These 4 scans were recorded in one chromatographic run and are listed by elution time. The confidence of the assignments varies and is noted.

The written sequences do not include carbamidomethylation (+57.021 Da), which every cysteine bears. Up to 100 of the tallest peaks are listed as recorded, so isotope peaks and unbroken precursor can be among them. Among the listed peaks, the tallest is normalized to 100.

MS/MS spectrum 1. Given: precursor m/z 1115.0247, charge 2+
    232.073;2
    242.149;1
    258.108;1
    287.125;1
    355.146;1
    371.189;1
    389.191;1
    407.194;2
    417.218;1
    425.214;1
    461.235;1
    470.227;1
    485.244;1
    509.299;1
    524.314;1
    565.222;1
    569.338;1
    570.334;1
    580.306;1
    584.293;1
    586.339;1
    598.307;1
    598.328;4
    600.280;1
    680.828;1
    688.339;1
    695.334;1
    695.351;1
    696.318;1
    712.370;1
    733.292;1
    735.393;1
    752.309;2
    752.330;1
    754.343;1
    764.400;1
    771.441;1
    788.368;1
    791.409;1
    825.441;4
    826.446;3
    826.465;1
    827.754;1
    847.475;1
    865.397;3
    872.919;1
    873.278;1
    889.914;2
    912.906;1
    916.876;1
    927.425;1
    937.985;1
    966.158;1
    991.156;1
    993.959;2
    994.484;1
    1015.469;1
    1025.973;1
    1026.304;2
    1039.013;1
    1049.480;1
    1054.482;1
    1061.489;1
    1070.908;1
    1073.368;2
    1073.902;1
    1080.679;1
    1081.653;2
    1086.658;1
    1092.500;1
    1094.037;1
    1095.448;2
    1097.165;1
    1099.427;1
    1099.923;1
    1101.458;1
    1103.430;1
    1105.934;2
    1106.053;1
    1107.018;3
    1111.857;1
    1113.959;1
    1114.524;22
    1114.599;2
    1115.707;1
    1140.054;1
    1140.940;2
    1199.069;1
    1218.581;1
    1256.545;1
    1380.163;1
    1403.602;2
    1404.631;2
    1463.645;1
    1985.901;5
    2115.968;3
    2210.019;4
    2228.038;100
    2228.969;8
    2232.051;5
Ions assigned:
mz,ion
407.194,y(3) +EMK
752.309,y(6) +SEE
865.397,y(7) +L
1256.545,y(10) +DFE
1403.602,y(11) +F
993.959,y(16) 2+
242.149,b(2) +IQ
371.189,b(3) +E
485.244,b(4) +N
598.328,b(5) +I
712.370,b(6) +N
825.441,b(7) +I
389.191,y(3)-H2O
1049.480,y(17)-NH3 2+
580.306,b(5)-H2O
695.334,b(6)-NH3
1114.524,p 2+
2228.038,p
826.446,b(7) iso1
Putative IDs:
1. IQENINIFDFELSEEEMK picked at isotope +1: 0.55
2. IQENIN[Deamidated]IFDFELSEEEMK: 0.30
Deamidation and a 13C precursor both add about 1 Da.

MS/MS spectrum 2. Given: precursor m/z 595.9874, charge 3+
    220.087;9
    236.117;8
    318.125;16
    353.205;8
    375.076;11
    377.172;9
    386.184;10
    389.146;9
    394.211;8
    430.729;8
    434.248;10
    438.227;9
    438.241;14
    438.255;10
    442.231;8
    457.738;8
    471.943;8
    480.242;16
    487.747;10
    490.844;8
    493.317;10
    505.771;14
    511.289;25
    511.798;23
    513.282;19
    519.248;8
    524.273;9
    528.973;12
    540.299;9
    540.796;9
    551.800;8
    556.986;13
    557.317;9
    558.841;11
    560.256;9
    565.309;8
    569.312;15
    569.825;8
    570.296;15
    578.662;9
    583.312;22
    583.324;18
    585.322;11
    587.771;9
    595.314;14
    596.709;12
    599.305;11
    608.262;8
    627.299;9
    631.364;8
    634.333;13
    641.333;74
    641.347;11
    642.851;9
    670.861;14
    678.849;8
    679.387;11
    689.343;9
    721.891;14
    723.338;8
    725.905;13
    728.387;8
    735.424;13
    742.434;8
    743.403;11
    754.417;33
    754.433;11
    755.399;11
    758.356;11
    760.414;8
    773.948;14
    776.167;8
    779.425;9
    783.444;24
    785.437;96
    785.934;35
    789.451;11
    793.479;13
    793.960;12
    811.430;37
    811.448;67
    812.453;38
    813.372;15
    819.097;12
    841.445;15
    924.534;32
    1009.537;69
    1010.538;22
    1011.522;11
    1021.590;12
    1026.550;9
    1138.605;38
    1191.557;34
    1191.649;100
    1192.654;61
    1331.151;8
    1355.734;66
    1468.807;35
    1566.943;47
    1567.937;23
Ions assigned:
mz,ion
583.324,y(5)
783.444,y(7) +SL
1009.537,y(9) +PE
569.312,y(10) 2+ +K
642.851,y(11) 2+ +F
1355.734,y(12) +A
1468.807,y(13) +I
785.437,y(14) 2+ +T
318.125,b(3) +SET
679.387,y(6)-NH3
634.333,y(11)-NH3 2+
725.905,y(13)-H2O 2+
841.445,y(15)-NH3 2+
811.430,b(15)-H2O 2+
442.231,int(KPES)
627.299,int(PESLAQ[Deamidated])
785.934,y(14) 2+ iso1
1010.538,y(9) iso1
Putative IDs:
1. SETIAFKPESLAQ[Deamidated]VHK: 0.90

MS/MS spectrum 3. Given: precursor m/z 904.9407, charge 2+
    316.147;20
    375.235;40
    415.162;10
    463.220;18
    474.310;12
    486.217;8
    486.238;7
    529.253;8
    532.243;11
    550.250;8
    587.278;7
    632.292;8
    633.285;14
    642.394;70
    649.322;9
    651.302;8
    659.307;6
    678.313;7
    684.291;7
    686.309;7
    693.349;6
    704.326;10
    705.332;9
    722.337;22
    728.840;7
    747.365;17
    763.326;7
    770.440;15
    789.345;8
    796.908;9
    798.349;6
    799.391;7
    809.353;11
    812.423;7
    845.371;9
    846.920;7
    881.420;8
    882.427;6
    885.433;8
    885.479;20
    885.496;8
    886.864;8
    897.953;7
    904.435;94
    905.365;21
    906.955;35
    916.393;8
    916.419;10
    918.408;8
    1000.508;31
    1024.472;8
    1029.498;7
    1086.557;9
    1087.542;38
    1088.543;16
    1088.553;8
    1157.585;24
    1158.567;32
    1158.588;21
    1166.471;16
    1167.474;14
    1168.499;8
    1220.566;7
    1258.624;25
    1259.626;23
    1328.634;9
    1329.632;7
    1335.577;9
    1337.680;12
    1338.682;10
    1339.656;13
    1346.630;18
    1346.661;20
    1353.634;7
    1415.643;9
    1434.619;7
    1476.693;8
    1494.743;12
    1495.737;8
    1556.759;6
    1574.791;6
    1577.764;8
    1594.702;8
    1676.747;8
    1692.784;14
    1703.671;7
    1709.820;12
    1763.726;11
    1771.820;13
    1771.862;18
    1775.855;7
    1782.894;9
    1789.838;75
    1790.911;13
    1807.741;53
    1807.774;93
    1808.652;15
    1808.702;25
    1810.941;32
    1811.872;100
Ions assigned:
mz,ion
375.235,y(3) +SIR
474.310,y(4) +V
642.394,y(6) +PA
770.440,y(7) +Q
885.479,y(8) +N[Deamidated]
1000.508,y(9) +D
1087.542,y(10) +S
1158.567,y(11) +A
1346.661,y(13) +ST
747.365,y(14) 2+ +F
796.908,y(15) 2+ +V
316.147,b(3) +SEV
463.220,b(4) +F
550.250,b(5) +S
651.302,b(6) +T
722.337,b(7) +A
809.353,b(8) +S
1335.577,b(13)
1434.619,b(14) +V
1328.634,y(13)-H2O
1476.693,y(14)-NH3
1574.791,y(15)-H2O
532.243,b(5)-H2O
633.285,b(6)-H2O
704.326,b(7)-H2O
705.332,b(7)-H2O iso1
1088.543,y(10) iso1
1088.553,y(10) iso1
1329.632,y(13)-H2O iso1
Putative IDs:
1. SEVFSTASDN[Deamidated]QPAVSIR: 0.85
2. SEVFSTASDNQ[Deamidated]PAVSIR: 0.15
The peaks do not settle the modification site.

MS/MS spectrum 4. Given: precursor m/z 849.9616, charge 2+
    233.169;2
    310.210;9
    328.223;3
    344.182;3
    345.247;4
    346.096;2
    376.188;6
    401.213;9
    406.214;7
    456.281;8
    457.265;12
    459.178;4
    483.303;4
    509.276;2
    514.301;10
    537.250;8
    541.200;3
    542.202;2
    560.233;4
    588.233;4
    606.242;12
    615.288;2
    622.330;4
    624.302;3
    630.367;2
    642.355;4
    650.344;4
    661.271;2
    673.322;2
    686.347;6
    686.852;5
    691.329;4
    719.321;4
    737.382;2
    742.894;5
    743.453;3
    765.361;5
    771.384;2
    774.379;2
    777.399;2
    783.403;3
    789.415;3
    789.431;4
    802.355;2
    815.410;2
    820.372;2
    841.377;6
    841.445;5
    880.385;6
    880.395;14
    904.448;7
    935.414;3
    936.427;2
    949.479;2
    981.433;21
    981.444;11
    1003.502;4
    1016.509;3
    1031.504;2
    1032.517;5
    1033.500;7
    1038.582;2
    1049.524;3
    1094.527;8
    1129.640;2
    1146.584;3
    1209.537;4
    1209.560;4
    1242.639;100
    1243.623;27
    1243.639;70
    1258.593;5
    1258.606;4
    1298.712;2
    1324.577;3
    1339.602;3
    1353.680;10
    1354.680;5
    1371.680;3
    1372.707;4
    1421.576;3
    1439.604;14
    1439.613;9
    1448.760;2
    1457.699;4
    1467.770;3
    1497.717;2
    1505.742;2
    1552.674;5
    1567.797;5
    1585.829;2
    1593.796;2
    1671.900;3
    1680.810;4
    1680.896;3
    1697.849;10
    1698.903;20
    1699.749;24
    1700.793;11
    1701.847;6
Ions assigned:
mz,ion
401.213,y(3) +PER
514.301,y(4) +L
642.355,y(5) +Q
789.431,y(6) +F
904.448,y(7) +D
1033.500,y(8) +Q[Deamidated]
1146.584,y(9) +I
1243.623,y(10) +P
622.330,y(10) 2+
1371.680,y(11) +Q
686.347,y(11) 2+
742.894,y(12) 2+ +L
1585.829,y(13) +T
328.223,b(3) +ITL
456.281,b(4) +Q
1298.712,b(11)
1353.680,y(11)-H2O
1467.770,y(12)-NH3
1567.797,y(13)-H2O
310.210,b(3)-H2O
841.445,p-NH3 2+
1698.903,p
686.852,y(11) 2+ iso1
1354.680,y(11)-H2O iso1
Putative IDs:
1. ITLQPIQ[Deamidated]DFQLPER: 0.90
2. ITLQ[Deamidated]PIQDFQLPER: 0.05
The peaks do not settle the modification site.

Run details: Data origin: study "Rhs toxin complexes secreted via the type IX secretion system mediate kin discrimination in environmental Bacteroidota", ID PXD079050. This sample is of Chryseobacterium nematophagum origin. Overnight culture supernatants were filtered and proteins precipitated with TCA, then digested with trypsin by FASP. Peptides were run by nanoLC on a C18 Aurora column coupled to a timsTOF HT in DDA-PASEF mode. Sample details: material: culture supernatant (secreted proteins); time: overnight culture; extract: TCA precipitation. The protein sample was treated with trypsin for digestion. The instrument was timsTOF HT.